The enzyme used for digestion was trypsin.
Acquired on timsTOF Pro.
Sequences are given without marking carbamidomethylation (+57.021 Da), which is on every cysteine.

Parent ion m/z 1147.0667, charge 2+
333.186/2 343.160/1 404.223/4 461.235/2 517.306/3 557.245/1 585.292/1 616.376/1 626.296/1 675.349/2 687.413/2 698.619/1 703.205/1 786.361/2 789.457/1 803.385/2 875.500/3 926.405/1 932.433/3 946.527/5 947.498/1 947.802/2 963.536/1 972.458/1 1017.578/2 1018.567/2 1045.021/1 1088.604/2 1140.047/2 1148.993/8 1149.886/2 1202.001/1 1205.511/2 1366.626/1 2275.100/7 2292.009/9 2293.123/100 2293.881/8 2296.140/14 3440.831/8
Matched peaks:
  333.186 y_3+
  404.223 y_4+
  517.306 y_5+
  616.376 y_6+
  687.413 y_7+
  875.500 y_9+
  946.527 y_10+
  1017.578 y_11+
  1088.604 y_12+
  461.235 b_4+
  803.385 b_7+
  932.433 b_8+
  1205.511 b_11+
  972.458 y_20-H2O++
  786.361 b_7-NH3+
  2293.123 p+
Best match: AFLEVNEEGSEAAASTAVIATGR (prob. 0.99)
Chemical formula: C97H157N27O37
Explained intensity: 63%
Bond coverage: 12 of 22
From protein: Antithrombin-III (EOD39_11455, A0A444UNQ6)
Neutral mass: 2292.119 Da
Order not fixed by the main ion series: A1-E4, V5-E7, G9-E11, S15-T16, T21-R23